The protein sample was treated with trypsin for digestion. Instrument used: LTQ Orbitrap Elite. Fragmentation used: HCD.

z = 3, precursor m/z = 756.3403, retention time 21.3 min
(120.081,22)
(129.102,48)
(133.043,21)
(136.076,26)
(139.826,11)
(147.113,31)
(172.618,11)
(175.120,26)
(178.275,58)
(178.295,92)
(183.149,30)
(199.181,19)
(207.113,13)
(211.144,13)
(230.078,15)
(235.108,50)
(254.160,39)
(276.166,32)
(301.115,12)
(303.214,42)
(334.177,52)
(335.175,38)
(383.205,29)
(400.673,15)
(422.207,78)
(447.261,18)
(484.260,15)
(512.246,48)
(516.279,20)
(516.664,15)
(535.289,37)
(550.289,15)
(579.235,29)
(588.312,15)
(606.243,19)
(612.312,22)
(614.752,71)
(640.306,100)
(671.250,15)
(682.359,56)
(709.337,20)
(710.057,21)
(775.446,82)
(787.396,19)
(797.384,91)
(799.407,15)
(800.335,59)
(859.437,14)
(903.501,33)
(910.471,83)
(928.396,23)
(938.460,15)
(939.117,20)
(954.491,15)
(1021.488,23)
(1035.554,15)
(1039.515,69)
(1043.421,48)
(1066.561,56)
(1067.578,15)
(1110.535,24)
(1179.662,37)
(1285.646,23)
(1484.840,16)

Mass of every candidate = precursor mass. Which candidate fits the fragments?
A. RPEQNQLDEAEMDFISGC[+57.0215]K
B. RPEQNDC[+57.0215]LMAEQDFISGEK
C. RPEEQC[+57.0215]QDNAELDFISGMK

Best fit: C
Matched b and y ions: 4 for A, 3 for B and 18 for C.

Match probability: 99%
Fragment matches: 120.081 is immonium F, 129.102 is y1-18, 133.043 is immonium C(cam), 147.113 is y1, 230.078 is internal DN, 254.160 is b2, 301.115 is internal DNA, 335.175 is y3, 383.205 is b3, 400.673 is b6(2+), 422.207 is y4, 512.246 is b4, 535.289 is y5, 579.235 is b9(2+), 606.243 is b10-17(2+), 612.312 is a5, 614.752 is b10(2+), 640.306 is b5, 682.359 is y6, 797.384 is y7, 800.335 is b6, 910.471 is y8, 928.396 is b7, 1039.515 is y9, 1043.421 is b8
Probably mixed in: YAVLYQPLFDKR, charge 2, m/z 756.91; its peaks: 175.120 is y1, 235.108 is b2, 303.214 is y2, 334.177 is b3, 447.261 is b4, 775.446 is y6, 903.501 is y7, 1066.561 is y8